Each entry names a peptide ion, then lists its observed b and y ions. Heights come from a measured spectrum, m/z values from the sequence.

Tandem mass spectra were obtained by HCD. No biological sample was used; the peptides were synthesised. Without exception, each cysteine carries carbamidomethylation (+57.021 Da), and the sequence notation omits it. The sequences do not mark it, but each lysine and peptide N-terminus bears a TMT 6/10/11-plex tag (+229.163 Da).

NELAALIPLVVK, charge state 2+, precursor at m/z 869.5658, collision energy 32
344.213; 80 = b1,
376.276; 270 = y1,
473.256; 210 = b2,
475.344; 200 = y2,
574.413; 100 = y3,
586.340; 220 = b3,
657.377; 240 = b4,
687.497; 20 = y4,
728.414; 350 = b5,
784.549; 999 = y5,
841.498; 679 = b6,
897.633; 220 = y6,
954.582; 709 = b7,
1010.718; 120 = y7,
1081.755; 110 = y8,
1152.792; 110 = y9,
1164.719; 30 = b9,
1263.787; 30 = b10,
1265.876; 50 = y10,
1362.856; 30 = b11,
1394.918; 20 = y11

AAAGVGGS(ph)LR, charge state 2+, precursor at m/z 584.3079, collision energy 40
175.119; 999 = y1,
288.203; 609 = y2,
301.207; 270 = b1,
372.244; 210 = b2,
443.282; 140 = b3,
500.303; 360 = b4,
599.371; 280 = b5,
656.393; 180 = b6,
713.414; 60 = b7,
993.497; 60 = b9

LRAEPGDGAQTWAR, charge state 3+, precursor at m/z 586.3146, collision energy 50
175.119; 999 = y1,
246.156; 210 = y2,
250.181; 460 = b2++,
285.700; 30 = b3++,
343.254; 360 = b1,
350.221; 220 = b4++,
398.748; 40 = b5++,
427.258; 60 = b6++,
432.235; 150 = y3,
484.772; 579 = b7++,
499.355; 70 = b2,
513.282; 310 = b8++,
533.283; 150 = y4,
548.801; 100 = b9++,
570.393; 30 = b3,
612.830; 40 = b10++,
661.342; 70 = y5,
699.435; 110 = b4,
732.379; 30 = y6,
789.400; 270 = y7,
853.509; 30 = b6,
904.427; 30 = y8,
961.449; 70 = y9,
968.536; 190 = b7,
1025.558; 90 = b8,
1058.501; 70 = y10,
1096.595; 50 = b9,
1258.581; 10 = y12

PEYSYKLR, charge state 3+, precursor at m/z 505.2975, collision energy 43
175.119; 999 = y1,
288.203; 120 = y2,
323.234; 30 = y3++,
327.223; 20 = b1,
404.766; 70 = y4++,
448.282; 60 = y5++,
456.266; 699 = b2,
529.813; 270 = y6++,
594.335; 70 = y7++,
613.845; 360 = b6++,
619.329; 300 = b3,
645.461; 30 = y3,
670.387; 250 = b7++,
706.361; 240 = b4,
808.524; 40 = y4,
869.424; 80 = b5,
895.556; 110 = y5,
1058.620; 60 = y6,
1187.662; 90 = y7

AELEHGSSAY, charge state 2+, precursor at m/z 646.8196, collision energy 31
182.081; 102 = y1,
253.118; 68 = y2,
301.207; 45 = b1,
405.221; 601 = b5++,
430.250; 136 = b2,
433.732; 772 = b6++,
477.248; 726 = b7++,
484.204; 45 = y5,
520.764; 590 = b8++,
543.334; 125 = b3,
556.283; 318 = b9++,
621.263; 102 = y6,
672.377; 999 = b4,
809.435; 307 = b5,
866.457; 91 = b6,
953.489; 45 = b7

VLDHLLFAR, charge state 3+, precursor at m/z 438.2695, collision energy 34
175.119; 130 = y1,
246.156; 50 = y2,
329.239; 60 = b1,
347.708; 679 = b4++,
378.729; 70 = y6++,
393.224; 320 = y3,
404.250; 110 = b5++,
442.323; 60 = b2,
460.792; 30 = b6++,
492.785; 10 = y8++,
506.309; 829 = y4,
557.350; 999 = b3,
619.393; 330 = y5,
694.409; 230 = b4,
756.452; 10 = y6

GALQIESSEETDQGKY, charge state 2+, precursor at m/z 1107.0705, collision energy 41
287.192; 380 = b1,
358.229; 839 = b2,
471.313; 639 = b3,
539.339; 120 = y2,
596.361; 240 = y3,
599.371; 999 = b4,
712.456; 180 = b5,
724.419; 260 = y4,
839.446; 80 = y5,
841.498; 180 = b6,
928.530; 60 = b7,
940.494; 50 = y6,
1015.562; 20 = b8,
1069.536; 40 = y7,
1144.605; 30 = b9,
1273.647; 20 = b10,
1372.643; 20 = y10,
1489.722; 10 = b12

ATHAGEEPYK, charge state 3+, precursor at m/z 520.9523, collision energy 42
270.161; 999 = b3++,
301.207; 160 = b1,
305.679; 320 = b4++,
318.700; 140 = y3++,
334.190; 539 = b5++,
376.276; 729 = y1,
398.711; 390 = b6++,
402.255; 490 = b2,
463.232; 60 = b7++,
539.339; 839 = y2,
610.351; 100 = b4,
636.392; 789 = y3,
667.372; 70 = b5,
765.434; 70 = y4,
796.415; 90 = b6,
925.458; 50 = b7,
951.498; 60 = y6

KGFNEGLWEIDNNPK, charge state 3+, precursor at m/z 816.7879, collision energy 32
376.276; 50 = y1,
453.284; 10 = b4++,
473.328; 240 = y2,
517.805; 50 = b5++,
546.316; 90 = b6++,
602.858; 180 = b7++,
695.898; 100 = b8++,
701.414; 80 = y4,
760.419; 270 = b9++,
816.441; 989 = y5,
816.961; 999 = b10++,
874.475; 100 = b11++,
929.525; 60 = y6,
931.496; 40 = b12++,
988.518; 60 = b13++,
1034.604; 20 = b5,
1058.568; 50 = y7,
1091.625; 20 = b6,
1204.709; 40 = b7,
1244.647; 30 = y8,
1390.788; 10 = b8,
1519.831; 10 = b9

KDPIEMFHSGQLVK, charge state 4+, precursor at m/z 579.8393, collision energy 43
294.218; 40 = b1++,
351.731; 999 = b2++,
376.276; 450 = y1,
400.258; 50 = b3++,
430.774; 20 = y6++,
456.800; 110 = b4++,
475.344; 300 = y2,
486.272; 20 = b8+++,
499.303; 100 = y7++,
515.283; 30 = b9+++,
521.321; 689 = b5++,
534.290; 30 = b10+++,
572.837; 90 = y8++,
576.976; 20 = b11+++,
577.310; 10 = y13+++,
586.841; 420 = b6++,
587.428; 20 = b1,
588.428; 140 = y3,
660.375; 160 = b7++,
702.455; 60 = b2,
716.487; 20 = y4,
773.508; 60 = y5,
860.540; 70 = y6,
997.599; 10 = y7,
1041.635; 20 = b5,
1172.675; 20 = b6

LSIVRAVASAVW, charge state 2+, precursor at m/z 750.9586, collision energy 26
205.097; 70 = y1,
304.166; 70 = y2,
343.254; 70 = b1,
430.286; 10 = b2,
462.235; 10 = y4,
484.826; 30 = b7++,
520.345; 20 = b8++,
543.370; 10 = b3,
563.861; 20 = b9++,
599.379; 160 = b10++,
648.914; 999 = b11++,
958.547; 10 = y9,
968.645; 20 = b7,
1039.682; 10 = b8,
1158.663; 30 = y11,
1197.752; 30 = b10,
1296.820; 30 = b11